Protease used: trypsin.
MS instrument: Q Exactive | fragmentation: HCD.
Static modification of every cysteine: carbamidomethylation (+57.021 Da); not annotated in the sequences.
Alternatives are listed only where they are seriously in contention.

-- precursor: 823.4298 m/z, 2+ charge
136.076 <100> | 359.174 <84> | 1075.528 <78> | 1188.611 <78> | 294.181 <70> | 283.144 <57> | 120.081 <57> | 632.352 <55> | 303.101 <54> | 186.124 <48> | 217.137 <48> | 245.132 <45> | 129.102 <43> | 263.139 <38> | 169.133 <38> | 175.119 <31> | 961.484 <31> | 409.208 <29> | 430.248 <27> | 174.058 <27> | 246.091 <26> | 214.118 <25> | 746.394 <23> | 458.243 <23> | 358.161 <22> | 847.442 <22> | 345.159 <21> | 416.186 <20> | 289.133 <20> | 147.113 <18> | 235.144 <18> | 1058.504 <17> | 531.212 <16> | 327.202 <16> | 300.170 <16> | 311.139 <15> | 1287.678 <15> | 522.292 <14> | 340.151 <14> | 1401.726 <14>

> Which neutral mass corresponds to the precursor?
A neutral mass of 1644.845 Da follows from (m/z − 1.00728) × 2.

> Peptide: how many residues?
Peptide length = 14 residues.

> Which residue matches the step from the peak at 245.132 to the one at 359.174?
The peaks are 114.042 apart, matching asparagine (N) with residue mass 114.043.

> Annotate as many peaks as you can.
y1+ (175.119); y5+ (632.352); y6+ (746.394); y7+ (847.442); y8+ (961.484); y9+ (1075.528); y10+ (1188.611); y11+ (1287.678); y12+ (1401.726); b2+ (245.132); b3+ (359.174); b4+ (458.243); y9-NH3+ (1058.504); a2+ (217.137); a4+ (430.248); int NV-CO (186.124); int NV (214.118); int MN (246.091); int NVL (327.202); int MNV (345.159); immonium F (120.081)

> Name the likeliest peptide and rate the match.
LMNVLNNTNPNFVR
Match probability: 0.99

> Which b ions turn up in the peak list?
b2, b3 and b4.

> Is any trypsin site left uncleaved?
None were missed.

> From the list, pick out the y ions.
y1, y5, y6, y7, y8, y9, y10, y11 and y12.

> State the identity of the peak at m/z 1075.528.
At m/z 1075.528: y9+, corresponding to the last 9 residues (NNTNPNFVR), charge 1+.